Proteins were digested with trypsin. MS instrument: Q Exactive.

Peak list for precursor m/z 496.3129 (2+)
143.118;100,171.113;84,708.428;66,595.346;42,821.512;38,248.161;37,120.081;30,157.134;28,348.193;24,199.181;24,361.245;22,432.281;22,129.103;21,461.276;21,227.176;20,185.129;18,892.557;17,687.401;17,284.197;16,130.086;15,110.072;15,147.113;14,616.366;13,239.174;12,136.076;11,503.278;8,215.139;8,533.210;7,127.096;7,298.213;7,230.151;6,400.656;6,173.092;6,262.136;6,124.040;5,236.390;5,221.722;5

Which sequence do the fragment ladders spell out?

The precursor, m/z 496.3129 with charge state 2+, has neutral mass 990.611 Da.

Take water plus a proton (19.018) as the start and read the y series from the C-terminus:
y1 147.113: +128.095 = K
y2 248.161: +101.048 = T
y3 361.245: +113.084 = L/I
y4 432.281: +71.036 = A
y5 595.346: +163.065 = Y
y6 708.428: +113.082 = L/I
y7 821.512: +113.084 = L/I
y8 892.557: +71.045 = A
MH+ - last y ion: 99.06 = V

Here is the b series, read from the N-terminus and starting from a proton (1.007):
b2 171.113: +170.106 = a gap (could be A + V, or G + L/I, in either order)
b3 284.197: +113.084 = L/I

The matching peptide is VAILYALTK; 990.611 Da is its calculated mass. Caveat: nothing in these steps tells L from I.

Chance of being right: 99%
Assigned peaks: 129.10 is y1-H2O, 130.09 is y1-NH3, 136.08 is Imm-Y, 143.12 is a2, 147.11 is y1, 157.13 is int(AI-CO), 171.11 is b2, 185.13 is int(AI), 199.18 is int(IL-CO), 215.14 is int(LT), 227.18 is int(IL), 230.15 is y2-H2O, 248.16 is y2, 284.20 is b3, 298.21 is int(AIL), 348.19 is int(LYA), 361.25 is y3, 432.28 is y4, 461.28 is int(AILY), 595.35 is y5, 708.43 is y6, 821.51 is y7, 892.56 is y8